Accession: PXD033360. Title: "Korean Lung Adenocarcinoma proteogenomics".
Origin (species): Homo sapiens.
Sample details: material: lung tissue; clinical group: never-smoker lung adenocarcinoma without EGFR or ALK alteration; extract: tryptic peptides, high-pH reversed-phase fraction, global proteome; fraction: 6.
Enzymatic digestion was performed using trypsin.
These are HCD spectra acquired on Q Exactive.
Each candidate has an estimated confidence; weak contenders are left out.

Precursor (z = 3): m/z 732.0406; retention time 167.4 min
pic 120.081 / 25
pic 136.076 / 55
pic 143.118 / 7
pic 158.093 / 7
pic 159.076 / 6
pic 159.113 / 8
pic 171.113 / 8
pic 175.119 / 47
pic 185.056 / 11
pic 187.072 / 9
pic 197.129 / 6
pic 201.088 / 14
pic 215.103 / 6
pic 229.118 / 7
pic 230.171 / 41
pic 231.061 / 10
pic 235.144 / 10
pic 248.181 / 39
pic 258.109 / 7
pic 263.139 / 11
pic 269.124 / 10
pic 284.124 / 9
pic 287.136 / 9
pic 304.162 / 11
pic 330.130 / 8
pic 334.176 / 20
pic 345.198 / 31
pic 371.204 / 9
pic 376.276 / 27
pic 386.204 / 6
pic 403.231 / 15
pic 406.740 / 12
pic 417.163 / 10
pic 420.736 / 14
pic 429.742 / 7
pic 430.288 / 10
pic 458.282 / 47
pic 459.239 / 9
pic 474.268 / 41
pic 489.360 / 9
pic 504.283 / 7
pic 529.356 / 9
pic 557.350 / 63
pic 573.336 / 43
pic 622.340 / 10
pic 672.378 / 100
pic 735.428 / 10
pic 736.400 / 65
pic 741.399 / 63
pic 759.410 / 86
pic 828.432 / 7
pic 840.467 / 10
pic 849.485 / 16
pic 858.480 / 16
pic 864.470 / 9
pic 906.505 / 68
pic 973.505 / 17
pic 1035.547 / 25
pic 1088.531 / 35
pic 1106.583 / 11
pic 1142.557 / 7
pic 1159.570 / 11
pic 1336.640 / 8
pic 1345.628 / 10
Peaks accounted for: Y immonium at 136.076; int. GL-CO at 143.118; y1-NH3 at 158.093; int. DA-CO at 159.076; int. GL at 171.113; y1 at 175.119; int. DA at 187.072; int. AE at 201.088; int. VD at 215.103; int. VE at 229.118; tag ion at 230.171; int. DD at 231.061; int. YV-CO at 235.144; int. AEG at 258.109; int. YV at 263.139; y2-NH3 at 287.136; y2 at 304.162; int. VDD at 330.130; int. GLY at 334.176; b1 at 345.198; y3-NH3 at 386.204; y3 at 403.231; int. DSVD at 417.163; a2 at 430.288; b2 at 458.282; y4 at 474.268; a3 at 529.356; b3 at 557.350; y5 at 573.336; b4 at 672.378; y6 at 736.400; b5-H2O at 741.399; b5 at 759.410; b6-H2O at 840.467; y7 at 849.485; b6 at 858.480; y8 at 906.505; b7 at 973.505; y9 at 1035.547; b8 at 1088.531; y10 at 1106.583; b9 at 1159.570; y12 at 1336.640; b11 at 1345.628
First choice: (+229.16)-DLVDSVDDAEGLYVAVER [almost certain, 99%]
Modified residues: a TMT 6/10/11-plex tag on the N-terminus; Elemental formula: C92[13C]4H153N22[15N]O35; Calculated monoisotopic mass: 2193.1004 Da; Precursor error: -0.2 ppm; Explained intensity: 82%; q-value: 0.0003; From protein: Beclin 1-associated autophagy-related key regulator (ATG14, Q6ZNE5); Protein positions: 25-42; Species: Homo sapiens; Neutral mass: 2193.100 Da; Stretches of unproven order: none